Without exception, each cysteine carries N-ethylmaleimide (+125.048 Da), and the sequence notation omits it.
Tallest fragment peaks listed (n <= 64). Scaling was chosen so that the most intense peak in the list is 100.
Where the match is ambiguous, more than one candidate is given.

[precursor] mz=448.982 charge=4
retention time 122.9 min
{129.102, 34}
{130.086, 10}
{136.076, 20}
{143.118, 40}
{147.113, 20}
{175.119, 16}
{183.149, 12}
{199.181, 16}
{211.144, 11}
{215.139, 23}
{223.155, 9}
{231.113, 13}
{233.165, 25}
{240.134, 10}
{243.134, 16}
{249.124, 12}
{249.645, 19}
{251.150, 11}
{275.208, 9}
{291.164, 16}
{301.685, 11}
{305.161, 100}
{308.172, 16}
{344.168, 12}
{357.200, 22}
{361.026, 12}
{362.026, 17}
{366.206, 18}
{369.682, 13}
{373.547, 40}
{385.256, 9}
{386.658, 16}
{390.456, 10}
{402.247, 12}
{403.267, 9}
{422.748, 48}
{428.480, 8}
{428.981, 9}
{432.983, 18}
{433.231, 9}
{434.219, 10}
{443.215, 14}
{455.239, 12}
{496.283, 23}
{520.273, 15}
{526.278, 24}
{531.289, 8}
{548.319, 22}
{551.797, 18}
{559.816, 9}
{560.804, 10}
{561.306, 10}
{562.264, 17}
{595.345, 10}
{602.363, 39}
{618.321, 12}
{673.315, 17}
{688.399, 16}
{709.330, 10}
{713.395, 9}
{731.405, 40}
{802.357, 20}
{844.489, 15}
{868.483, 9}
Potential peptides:
  GIHFAM[Oxidation]EFLEAQQKK [firm]
Calculated mass: 1791.8978 Da
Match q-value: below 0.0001
Measured neutral mass: 1791.899 Da
Order not shown by the fragments: G1-H3, A11-Q12
Assignments:
y1 147.113
y2 275.208
y3 403.267
y5 602.363
y5^2+ 301.685
y6 731.405
y6^2+ 366.206
y7 844.489
y7^2+ 422.748
y8^2+ 496.283
y9^2+ 560.804
b3 308.172
b4 455.239
b5 526.278
b6 673.315
b7 802.357
y1-H2O 129.102
y1-NH3 130.086
y3-H2O 385.256
y6-H2O 713.395
y6-H2O^2+ 357.200
y9-H2O^2+ 551.797
a2 143.118
p-CH4SO^4+ 432.983
p-CH4SO^4+ isotope 433.231
y9^2+ isotope 561.306

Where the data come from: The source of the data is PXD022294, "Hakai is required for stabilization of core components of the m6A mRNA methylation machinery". Organism: Drosophila melanogaster. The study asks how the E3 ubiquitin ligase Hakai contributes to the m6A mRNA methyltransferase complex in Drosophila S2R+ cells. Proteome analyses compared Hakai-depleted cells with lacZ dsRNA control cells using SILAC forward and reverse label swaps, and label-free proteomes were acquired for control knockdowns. Recorded for this sample: strain: S2R+; material: cells; genotype: control knockdown (lacZ dsRNA). Protease used: trypsin. These are HCD spectra acquired on Q Exactive Plus.